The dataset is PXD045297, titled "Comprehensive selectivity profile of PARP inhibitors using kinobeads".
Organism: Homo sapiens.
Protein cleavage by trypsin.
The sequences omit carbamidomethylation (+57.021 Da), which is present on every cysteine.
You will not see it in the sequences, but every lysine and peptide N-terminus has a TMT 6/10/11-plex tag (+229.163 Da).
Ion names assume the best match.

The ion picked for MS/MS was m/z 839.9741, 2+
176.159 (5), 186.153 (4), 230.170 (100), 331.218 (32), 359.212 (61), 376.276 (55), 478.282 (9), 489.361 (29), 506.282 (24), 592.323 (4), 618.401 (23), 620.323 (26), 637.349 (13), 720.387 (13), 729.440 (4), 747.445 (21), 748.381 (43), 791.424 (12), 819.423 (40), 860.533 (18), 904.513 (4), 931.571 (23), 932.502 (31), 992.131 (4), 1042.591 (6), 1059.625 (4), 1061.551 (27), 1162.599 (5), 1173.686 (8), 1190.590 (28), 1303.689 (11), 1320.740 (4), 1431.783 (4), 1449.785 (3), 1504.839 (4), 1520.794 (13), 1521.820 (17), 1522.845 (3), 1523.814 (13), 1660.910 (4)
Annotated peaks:
y1: 376.276
y2: 489.361
y3: 618.401
y4: 747.445
y5: 860.533
y6: 931.571
y7: 1059.625
y8: 1173.686
y9: 1320.740
b1: 359.212
b2: 506.282
b3: 620.323
b4: 748.381
b5: 819.423
b6: 932.502
b7: 1061.551
b8: 1190.590
b9: 1303.689
y4-H2O: 729.440
y7-NH3: 1042.591
a1: 331.218
a2: 478.282
a3: 592.323
a4: 720.387
a5: 791.424
a6: 904.513
a8: 1162.599
tag ion: 230.170
Proposed peptide: EFNQALEEIK
Assignment confidence: firm
Chemical formula: C70[13C]8H125N15[15N]2O23 | Calculated monoisotopic mass: 1677.9343 Da | Mass error: -0.4 ppm | Cleavages seen: 9 of 9 | Protein match: Serine/threonine-protein kinase RIO2 (RIOK2, Q9BVS4) | Residues: 395-404 | Specificity: one end was not made by the enzyme | Order not fixed by the main ion series: none